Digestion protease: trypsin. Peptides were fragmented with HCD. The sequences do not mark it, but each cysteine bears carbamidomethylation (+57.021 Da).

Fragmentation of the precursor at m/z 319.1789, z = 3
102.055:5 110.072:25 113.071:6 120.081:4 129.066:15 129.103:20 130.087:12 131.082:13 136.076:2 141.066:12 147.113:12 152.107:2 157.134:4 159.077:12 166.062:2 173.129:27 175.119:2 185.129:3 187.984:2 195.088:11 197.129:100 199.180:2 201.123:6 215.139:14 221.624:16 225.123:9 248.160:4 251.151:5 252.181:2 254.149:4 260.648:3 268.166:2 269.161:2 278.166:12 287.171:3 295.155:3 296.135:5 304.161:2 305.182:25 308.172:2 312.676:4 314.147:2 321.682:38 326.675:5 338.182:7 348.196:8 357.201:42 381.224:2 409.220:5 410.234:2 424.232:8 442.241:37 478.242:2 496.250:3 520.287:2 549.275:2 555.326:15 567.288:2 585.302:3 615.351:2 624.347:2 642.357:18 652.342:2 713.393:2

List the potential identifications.
ELASLHGTK
How sure: very strong, 99%

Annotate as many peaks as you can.
102.055 -> a1+, 110.072 -> immonium H, 129.103 -> y1-H2O+, 130.087 -> y1-NH3+, 131.082 -> int AS-CO, 141.066 -> int AS-H2O, 147.113 -> y1+, 157.134 -> int LA-CO, 159.077 -> int AS, 173.129 -> int SL-CO, 185.129 -> int LA, 195.088 -> int HG, 201.123 -> int SL, 215.139 -> a2+, 221.624 -> y4++, 225.123 -> b2-H2O+, 248.160 -> y2+, 251.151 -> int LH, 269.161 -> y5-H2O++, 278.166 -> y5++, 287.171 -> y3-H2O+, 296.135 -> int HGT, 305.182 -> y3+, 308.172 -> int LHG, 312.676 -> y6-H2O++, 321.682 -> y6++, 338.182 -> int SLH, 348.196 -> y7-H2O++, 357.201 -> y7++, 409.220 -> int ASLH, 424.232 -> y4-H2O+, 442.241 -> y4+, 555.326 -> y5+, 624.347 -> y6-H2O+, 642.357 -> y6+, 713.393 -> y7+

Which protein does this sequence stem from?
Carboxypeptidase B (CPB1, P15086), residues 337 to 345.

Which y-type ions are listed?
y1, y2, y3, y4, y5, y6 and y7.

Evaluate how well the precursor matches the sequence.
We calculate m/z 319.1784, so the error is +1.5 ppm.

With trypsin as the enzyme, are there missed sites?
Missed cleavages: none.